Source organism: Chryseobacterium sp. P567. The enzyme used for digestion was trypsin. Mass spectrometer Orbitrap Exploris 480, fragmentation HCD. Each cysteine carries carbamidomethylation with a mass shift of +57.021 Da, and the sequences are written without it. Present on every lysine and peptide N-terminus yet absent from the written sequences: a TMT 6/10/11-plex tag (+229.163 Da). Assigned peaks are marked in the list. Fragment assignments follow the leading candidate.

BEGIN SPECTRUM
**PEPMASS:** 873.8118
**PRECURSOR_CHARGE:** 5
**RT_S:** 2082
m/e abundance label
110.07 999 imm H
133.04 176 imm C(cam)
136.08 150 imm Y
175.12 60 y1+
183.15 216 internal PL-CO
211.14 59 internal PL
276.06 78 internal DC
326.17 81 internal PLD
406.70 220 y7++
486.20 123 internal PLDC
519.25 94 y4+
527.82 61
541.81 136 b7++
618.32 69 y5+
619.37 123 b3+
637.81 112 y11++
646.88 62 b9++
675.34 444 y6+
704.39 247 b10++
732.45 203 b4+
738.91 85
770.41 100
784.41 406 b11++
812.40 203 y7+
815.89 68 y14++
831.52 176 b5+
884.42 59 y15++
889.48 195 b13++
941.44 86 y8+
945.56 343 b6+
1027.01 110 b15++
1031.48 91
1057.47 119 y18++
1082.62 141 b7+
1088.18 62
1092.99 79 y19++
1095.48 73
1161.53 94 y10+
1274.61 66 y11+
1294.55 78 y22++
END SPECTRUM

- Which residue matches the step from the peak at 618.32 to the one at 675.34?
  The spacing comes out at 57.02. That corresponds to glycine (G), residue mass 57.02.

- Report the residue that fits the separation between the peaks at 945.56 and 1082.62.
  Taking the difference yields 137.06, in agreement with histidine (H), residue mass 137.06.

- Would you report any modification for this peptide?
  The answer is no.

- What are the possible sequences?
    EFLLVNHPLDCPICDQAGECHLQDLGYEHGVENTR: confident, 99%